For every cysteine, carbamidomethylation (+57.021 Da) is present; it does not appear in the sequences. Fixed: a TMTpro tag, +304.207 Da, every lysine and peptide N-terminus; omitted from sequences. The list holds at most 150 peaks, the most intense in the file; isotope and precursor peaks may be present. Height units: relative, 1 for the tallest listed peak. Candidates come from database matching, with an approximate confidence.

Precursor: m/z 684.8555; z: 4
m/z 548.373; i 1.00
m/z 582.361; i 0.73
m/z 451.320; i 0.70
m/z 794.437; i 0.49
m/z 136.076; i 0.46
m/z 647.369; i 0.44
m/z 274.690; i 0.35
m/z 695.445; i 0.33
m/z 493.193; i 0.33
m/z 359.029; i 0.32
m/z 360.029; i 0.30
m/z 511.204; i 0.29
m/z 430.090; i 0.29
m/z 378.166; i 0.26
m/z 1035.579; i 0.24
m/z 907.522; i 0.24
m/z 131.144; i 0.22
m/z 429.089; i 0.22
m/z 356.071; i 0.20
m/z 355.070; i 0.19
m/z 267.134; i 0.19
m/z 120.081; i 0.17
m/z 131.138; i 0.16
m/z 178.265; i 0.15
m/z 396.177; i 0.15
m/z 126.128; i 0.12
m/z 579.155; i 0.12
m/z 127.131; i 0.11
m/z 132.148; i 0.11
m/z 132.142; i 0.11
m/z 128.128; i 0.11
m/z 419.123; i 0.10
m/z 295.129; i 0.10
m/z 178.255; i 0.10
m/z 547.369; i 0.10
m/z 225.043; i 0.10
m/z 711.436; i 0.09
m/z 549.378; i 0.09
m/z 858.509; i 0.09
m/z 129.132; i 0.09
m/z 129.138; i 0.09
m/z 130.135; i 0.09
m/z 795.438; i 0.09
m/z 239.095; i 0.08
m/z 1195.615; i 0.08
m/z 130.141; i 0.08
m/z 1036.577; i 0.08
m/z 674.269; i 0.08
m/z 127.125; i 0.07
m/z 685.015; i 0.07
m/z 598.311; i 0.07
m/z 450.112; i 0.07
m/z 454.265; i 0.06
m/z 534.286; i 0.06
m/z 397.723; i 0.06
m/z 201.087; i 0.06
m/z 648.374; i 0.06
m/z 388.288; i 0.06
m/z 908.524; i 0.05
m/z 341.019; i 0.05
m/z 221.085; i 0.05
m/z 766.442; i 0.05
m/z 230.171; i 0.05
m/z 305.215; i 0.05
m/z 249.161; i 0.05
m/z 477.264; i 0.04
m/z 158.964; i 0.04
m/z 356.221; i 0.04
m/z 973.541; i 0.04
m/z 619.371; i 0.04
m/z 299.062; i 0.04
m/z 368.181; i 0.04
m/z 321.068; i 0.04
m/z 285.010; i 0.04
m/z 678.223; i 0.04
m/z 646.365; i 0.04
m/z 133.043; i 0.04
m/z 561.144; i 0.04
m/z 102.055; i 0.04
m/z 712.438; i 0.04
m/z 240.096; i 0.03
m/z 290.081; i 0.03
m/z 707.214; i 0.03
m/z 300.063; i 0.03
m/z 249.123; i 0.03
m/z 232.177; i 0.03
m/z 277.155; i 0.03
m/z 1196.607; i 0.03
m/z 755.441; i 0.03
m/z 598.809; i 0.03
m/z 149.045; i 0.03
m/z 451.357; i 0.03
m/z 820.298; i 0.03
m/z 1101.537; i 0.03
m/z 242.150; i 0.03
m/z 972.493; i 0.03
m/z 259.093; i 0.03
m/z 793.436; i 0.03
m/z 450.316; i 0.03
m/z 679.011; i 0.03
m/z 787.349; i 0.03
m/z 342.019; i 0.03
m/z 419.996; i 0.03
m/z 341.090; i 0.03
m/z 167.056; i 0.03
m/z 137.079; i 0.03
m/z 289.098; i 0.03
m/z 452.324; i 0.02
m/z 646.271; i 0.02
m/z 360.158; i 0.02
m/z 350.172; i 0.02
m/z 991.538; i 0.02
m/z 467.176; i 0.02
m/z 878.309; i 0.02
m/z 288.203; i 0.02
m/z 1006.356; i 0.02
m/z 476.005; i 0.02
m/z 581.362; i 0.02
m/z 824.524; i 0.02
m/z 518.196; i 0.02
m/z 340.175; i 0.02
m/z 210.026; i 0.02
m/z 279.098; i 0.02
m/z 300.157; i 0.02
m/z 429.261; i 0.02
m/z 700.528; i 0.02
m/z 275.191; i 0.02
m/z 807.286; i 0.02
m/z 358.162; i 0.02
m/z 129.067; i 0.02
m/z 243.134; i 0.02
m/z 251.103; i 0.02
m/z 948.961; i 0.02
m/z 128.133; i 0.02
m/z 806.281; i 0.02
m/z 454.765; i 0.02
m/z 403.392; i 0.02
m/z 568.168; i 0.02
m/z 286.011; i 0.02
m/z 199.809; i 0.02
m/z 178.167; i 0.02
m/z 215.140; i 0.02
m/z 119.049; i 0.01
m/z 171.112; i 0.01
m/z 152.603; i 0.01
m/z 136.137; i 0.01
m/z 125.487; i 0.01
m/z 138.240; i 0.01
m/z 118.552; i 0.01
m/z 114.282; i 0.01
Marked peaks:
451.320,y(1)
548.373,y(2)
274.690,y(2)^2+
711.436,y(3)
356.221,y(3)^2+
824.524,y(4)
477.264,b(2)
534.286,b(3)
647.369,b(4)
794.437,b(5)
907.522,b(6)
1035.579,b(7)
1195.615,b(8)
619.371,a(4)
766.442,a(5)
171.112,internal GL
201.087,internal AE
215.140,internal EL-CO
242.150,internal LQ
243.134,internal EL
249.161,internal LY-CO
259.093,internal EE
277.155,internal LY
289.098,internal QC
290.081,internal CE
300.157,internal EVA
321.068,internal CC
358.162,internal EEV
419.123,internal CEE
450.112,internal CCE
518.196,internal CEEV
579.155,internal CCEE
102.055,immonium E
120.081,immonium F
133.043,immonium C(cam)
136.076,immonium Y
305.215,tag ion
126.128,reporter
127.125,reporter
127.131,reporter
128.128,reporter
128.133,reporter
129.132,reporter
129.138,reporter
130.135,reporter
130.141,reporter
131.138,reporter
131.144,reporter
132.142,reporter
132.148,reporter
137.079,immonium Y isotope
275.191,y(2)^2+ isotope
452.324,y(1) isotope
549.378,y(2) isotope
648.374,b(4) isotope
712.438,y(3) isotope
795.438,b(5) isotope
908.524,b(6) isotope
1036.577,b(7) isotope
Interpretation: GDGLFLQCCEEVAELYPK - 99%
Calculated mass: 2735.3796 Da | Precursor error: +4.9 ppm | Explained intensity: 52% | Bonds covered: 11 of 17 | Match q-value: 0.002 | From protein: Isocitrate dehydrogenase [NAD] subunit, mitochondrial (Idh3b, Q91VA7) | Species: Mus musculus | Neutral mass: 2735.393 Da

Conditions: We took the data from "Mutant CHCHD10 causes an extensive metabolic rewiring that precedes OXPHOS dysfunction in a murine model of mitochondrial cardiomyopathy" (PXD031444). This sample is of Mus musculus origin. Conditions of this sample: material: heart. The proteins underwent trypsin digestion. Spectra were recorded on Orbitrap Fusion Lumos using HCD fragmentation.